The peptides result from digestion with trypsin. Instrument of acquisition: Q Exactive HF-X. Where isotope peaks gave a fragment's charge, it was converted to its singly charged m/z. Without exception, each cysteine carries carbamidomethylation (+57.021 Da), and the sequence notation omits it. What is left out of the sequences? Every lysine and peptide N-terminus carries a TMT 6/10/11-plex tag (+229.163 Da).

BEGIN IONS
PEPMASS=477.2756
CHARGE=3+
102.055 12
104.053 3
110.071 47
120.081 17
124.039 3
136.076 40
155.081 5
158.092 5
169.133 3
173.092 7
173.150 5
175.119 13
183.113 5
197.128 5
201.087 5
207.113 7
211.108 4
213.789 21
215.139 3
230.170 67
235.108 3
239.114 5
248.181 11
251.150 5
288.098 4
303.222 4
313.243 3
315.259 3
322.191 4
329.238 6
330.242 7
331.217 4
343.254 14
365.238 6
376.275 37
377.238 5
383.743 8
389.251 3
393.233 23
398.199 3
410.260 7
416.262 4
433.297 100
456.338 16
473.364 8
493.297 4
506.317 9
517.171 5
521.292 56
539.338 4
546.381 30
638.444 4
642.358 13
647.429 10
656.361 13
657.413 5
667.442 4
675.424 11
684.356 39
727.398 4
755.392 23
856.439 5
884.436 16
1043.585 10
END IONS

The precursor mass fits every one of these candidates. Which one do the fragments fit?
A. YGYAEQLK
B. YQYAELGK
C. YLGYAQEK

B: YQYAELGK.

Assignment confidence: 0.99
Interpreted peaks: y1+ (376.275) | y2+ (433.297) | y3+ (546.381) | y4+ (675.424) | b1+ (393.233) | b2+ (521.292) | b3+ (684.356) | b4+ (755.392) | b5+ (884.436) | y4-H2O+ (657.413) | a1+ (365.238) | a2+ (493.297) | a3+ (656.361) | a4+ (727.398) | a5+ (856.439) | internal AE-CO (173.092) | internal AE (201.087) | internal YA-CO (207.113) | internal YA (235.108) | E immonium (102.055) | Y immonium (136.076) | cleaved tag (230.170)